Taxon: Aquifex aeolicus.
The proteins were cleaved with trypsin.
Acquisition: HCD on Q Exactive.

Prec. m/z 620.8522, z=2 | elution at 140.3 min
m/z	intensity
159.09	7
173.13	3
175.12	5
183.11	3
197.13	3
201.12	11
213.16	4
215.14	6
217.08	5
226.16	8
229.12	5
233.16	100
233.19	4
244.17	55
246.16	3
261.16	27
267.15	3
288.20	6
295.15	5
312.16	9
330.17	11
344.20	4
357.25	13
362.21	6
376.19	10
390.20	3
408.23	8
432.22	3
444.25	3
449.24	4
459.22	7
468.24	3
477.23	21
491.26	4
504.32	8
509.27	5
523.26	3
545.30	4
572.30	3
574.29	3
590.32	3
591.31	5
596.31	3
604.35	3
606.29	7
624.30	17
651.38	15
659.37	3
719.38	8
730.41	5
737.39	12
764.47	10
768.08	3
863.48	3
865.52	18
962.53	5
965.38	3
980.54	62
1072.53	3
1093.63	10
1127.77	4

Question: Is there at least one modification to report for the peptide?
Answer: Nope.

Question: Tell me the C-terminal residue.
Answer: Lysine, written K.

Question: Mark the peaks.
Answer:
197.13 TL-H2O internal
201.12 LD-CO internal
215.14 TL internal
217.08 DT internal
226.16 y2-H2O
229.12 LD internal
233.16 a2
244.17 y2
261.16 b2
267.15 FF-CO internal
295.15 FF internal
312.16 LDT-H2O internal
330.17 LDT internal
344.20 TLF-H2O internal
357.25 y3
362.21 TLF internal
376.19 b3
408.23 LFF internal
449.24 a4
459.22 b4-H2O
477.23 b4
504.32 y4
509.27 TLFF internal
590.32 b5
651.38 y5
737.39 b6
764.47 y6
865.52 y7
962.53 y8-H2O
980.54 y8
1093.63 y9

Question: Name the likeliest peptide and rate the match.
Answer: {"FLDTLFFLPK": "near certain"}

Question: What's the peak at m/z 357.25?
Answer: m/z 357.25 is identified as y3, representing the last 3 residues (LPK), charge 1+.

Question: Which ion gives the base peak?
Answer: The peak at m/z 233.16 is a2: the first 2 residues (FL), charge 1+, minus CO.

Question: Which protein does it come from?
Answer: UDP-N-acetylmuramoyl-tripeptide--D-alanyl-D-alanine ligase (murF, O67002), residues 223 to 232.

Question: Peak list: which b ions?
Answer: b2, b3, b4, b5 and b6.